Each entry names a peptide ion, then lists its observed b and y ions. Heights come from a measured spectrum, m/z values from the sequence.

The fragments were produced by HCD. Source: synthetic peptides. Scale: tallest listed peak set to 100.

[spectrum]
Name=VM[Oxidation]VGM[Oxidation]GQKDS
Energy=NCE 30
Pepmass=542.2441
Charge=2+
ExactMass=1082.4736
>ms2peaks
• 106.050 — 2 "y1",
• 221.077 — 8 "y2",
• 247.111 — 100 "b2",
• 346.180 — 16 "b3",
• 349.172 — 19 "y3",
• 403.201 — 5 "b4",
• 419.192 — 5 "y8++",
• 477.230 — 2 "y4",
• 489.723 — 18 "b9++",
• 492.710 — 21 "y9++",
• 534.252 — 14 "y5",
• 550.236 — 4 "b5",
• 681.287 — 6 "y6",
• 735.316 — 9 "b7",
• 738.309 — 51 "y7",
• 837.377 — 86 "y8",
• 863.411 — 2 "b8",
• 984.412 — 16 "y9"

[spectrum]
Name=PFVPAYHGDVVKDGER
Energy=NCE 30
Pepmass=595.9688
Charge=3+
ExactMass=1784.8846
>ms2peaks
• 175.119 — 4 "y1",
• 245.128 — 45 "b2",
• 344.197 — 12 "b3",
• 361.183 — 7 "y3",
• 401.725 — 1 "y7++",
• 476.210 — 2 "y4",
• 512.287 — 1 "b5",
• 542.267 — 1 "b10++",
• 556.278 — 7 "y10++",
• 604.305 — 3 "y5",
• 637.810 — 8 "y11++",
• 673.328 — 5 "y12++",
• 703.373 — 3 "y6",
• 713.362 — 3 "b13++",
• 721.855 — 100 "y13++",
• 771.389 — 22 "y14++",
• 802.442 — 3 "y7",
• 844.923 — 8 "y15++",
• 917.469 — 1 "y8",
• 974.490 — 10 "y9",
• 1111.549 — 4 "y10"

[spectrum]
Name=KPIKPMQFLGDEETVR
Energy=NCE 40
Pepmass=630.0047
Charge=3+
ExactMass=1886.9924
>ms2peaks
• 175.119 — 100 "y1",
• 226.155 — 10 "b2",
• 274.187 — 11 "y2",
• 339.239 — 21 "b3",
• 375.235 — 17 "y3",
• 467.334 — 6 "b4",
• 633.320 — 50 "y5",
• 748.347 — 12 "y6",
• 775.388 — 5 "y13++",
• 805.369 — 87 "y7",
• 823.486 — 5 "b7",
• 918.453 — 30 "y8",
• 1065.521 — 18 "y9",
• 1193.580 — 5 "y10",
• 1421.673 — 10 "y12"